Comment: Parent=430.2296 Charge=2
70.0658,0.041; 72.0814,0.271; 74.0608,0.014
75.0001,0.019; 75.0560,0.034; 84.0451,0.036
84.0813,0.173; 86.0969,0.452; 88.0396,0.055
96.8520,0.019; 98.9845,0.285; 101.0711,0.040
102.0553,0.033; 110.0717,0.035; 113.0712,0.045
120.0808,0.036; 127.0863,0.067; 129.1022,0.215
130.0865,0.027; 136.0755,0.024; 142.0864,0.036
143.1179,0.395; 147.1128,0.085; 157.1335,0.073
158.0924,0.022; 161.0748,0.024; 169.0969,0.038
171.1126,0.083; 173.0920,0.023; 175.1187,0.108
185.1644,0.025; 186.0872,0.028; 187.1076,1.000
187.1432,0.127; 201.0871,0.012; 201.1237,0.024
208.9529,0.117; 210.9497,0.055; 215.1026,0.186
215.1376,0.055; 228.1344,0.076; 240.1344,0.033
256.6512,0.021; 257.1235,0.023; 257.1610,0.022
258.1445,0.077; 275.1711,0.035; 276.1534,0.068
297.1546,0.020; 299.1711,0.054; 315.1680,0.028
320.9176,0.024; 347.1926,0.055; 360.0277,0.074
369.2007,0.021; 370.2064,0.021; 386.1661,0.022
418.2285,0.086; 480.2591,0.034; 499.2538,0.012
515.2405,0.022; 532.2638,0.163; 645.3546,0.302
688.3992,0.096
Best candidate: DVLNAAEK
Confidence in the match: 99%
Monoisotopic mass: 858.4447 Da
Precursor error: -0.1 ppm
Explained intensity: 62%
Backbone bonds with an ion: 6 of 7
Protein: Succinylornithine transaminase/acetylornithine aminotransferase (aruC, O30508)
Species: Pseudomonas aeruginosa
Assignments:
y1 147.1128
y2 276.1534
y3 347.1926
y4 418.2285
y5 532.2638
y6 645.3546
b2 215.1026
y1-H2O 129.1022
y1-NH3 130.0865
y2-H2O 258.1445
y5-NH3 515.2405
a1 88.0396
a2 187.1076
int(NA-CO) 158.0924
int(AE-CO) 173.0920
int(NA) 186.0872
int(AE) 201.0871
int(LN) 228.1344
int(NAA) 257.1235
int(LNA) 299.1711
int(LNAA) 370.2064
int(NAAE) 386.1661
imm. V 72.0814
imm. E-H2O 84.0451
imm. K-NH3 84.0813
imm. L/I 86.0969
imm. E 102.0553

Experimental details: Sample organism: Pseudomonas aeruginosa PAO1. The study asks how Pseudomonas aeruginosa changes its proteome when it senses siderophores made by other microbes (xenosiderophores). PAO1 was grown under iron starvation with or without different xenosiderophores, and cell lysates were analysed by shotgun proteomics in biological triplicates. Proteins were digested with trypsin. The measurements were made on Q Exactive.